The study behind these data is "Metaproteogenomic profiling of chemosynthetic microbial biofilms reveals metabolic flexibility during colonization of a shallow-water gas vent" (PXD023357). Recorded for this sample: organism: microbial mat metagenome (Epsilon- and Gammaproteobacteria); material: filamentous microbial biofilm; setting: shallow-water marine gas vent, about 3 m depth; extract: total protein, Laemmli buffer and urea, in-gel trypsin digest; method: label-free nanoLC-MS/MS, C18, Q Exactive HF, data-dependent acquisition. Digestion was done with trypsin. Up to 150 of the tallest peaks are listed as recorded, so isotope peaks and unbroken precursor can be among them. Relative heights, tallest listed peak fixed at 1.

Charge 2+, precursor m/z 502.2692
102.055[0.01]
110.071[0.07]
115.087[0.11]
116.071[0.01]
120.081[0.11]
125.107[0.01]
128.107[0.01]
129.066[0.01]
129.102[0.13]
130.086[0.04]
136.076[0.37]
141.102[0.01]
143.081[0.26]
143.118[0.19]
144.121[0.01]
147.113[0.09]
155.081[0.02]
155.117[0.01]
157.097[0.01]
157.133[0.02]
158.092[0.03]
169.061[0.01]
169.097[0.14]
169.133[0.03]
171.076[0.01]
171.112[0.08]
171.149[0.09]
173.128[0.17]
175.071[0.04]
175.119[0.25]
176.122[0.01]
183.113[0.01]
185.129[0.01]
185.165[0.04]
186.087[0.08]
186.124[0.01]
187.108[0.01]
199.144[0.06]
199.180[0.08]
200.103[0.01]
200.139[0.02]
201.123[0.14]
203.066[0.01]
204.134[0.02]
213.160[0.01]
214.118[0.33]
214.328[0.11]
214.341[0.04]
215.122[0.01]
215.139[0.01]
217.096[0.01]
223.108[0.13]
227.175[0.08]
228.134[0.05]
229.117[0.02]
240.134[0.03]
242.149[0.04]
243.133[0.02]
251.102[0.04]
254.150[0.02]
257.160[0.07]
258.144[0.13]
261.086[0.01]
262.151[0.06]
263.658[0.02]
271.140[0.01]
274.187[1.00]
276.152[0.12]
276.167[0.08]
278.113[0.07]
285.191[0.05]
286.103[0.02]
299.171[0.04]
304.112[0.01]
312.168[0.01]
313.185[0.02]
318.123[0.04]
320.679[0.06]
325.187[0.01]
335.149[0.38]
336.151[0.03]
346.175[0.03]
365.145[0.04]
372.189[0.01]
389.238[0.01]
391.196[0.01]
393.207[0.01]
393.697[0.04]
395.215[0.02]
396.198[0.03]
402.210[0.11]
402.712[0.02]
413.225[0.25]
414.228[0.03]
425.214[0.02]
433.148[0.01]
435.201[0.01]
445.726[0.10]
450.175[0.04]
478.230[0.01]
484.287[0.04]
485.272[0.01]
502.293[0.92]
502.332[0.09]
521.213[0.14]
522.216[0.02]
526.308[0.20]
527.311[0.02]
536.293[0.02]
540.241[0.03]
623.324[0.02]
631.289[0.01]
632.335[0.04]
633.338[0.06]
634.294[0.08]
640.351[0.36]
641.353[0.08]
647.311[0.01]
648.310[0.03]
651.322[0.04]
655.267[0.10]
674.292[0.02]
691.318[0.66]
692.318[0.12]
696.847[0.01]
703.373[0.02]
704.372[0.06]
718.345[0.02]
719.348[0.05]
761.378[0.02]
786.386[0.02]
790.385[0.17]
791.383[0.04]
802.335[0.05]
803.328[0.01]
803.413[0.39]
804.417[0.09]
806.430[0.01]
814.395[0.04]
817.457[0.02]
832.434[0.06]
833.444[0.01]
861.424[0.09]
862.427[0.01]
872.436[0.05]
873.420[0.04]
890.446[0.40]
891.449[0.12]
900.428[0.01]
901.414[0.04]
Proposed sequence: LSYNIHTR
Estimated confidence: 99%
Modifications: none; Molecular formula: C44H70N14O13; Monoisotopic mass: 1002.5247 Da; Precursor error: -0.8 ppm; Intensity explained: 31%; Observed mass: 1002.524 Da; Order not shown by the fragments: none
Assignments:
175.119,y1
276.167,y2
413.225,y3
526.308,y4
263.658,y4²⁺
640.351,y5
320.679,y5²⁺
803.413,y6
402.210,y6²⁺
890.446,y7
445.726,y7²⁺
201.123,b2
478.230,b4
158.092,y1-NH3
395.215,y3-H2O
396.198,y3-NH3
623.324,y5-NH3
312.168,y5-NH3²⁺
786.386,y6-NH3
393.207,y6-H2O²⁺
393.697,y6-NH3²⁺
872.436,y7-H2O
873.420,y7-NH3
183.113,b2-H2O
346.175,b3-H2O
173.128,a2
365.145,internal-SYN
391.196,internal-YNI
110.071,H immonium
136.076,Y immonium
176.122,y1 iso1
402.712,y6²⁺ iso1
414.228,y3 iso1
527.311,y4 iso1
641.353,y5 iso1
804.417,y6 iso1
891.449,y7 iso1